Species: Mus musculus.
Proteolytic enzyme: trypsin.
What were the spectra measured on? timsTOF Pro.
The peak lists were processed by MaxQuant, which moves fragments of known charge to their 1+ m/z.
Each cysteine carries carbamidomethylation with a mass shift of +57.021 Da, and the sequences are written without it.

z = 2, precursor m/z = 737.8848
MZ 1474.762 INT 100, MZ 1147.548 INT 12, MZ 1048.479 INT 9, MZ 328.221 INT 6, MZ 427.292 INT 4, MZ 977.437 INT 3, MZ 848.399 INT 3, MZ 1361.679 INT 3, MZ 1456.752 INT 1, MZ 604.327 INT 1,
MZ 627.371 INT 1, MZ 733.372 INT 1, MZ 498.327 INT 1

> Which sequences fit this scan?
IK(+86.04)VAEDETEAGVK
P(correct): 90%

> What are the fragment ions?
328.221 = b2; 427.292 = b3; 498.327 = b4; 604.327 = y6; 627.371 = b5; 733.372 = y7; 848.399 = y8; 977.437 = y9; 1048.479 = y10; 1147.548 = y11; 1361.679 = y12; 1474.762 = precursor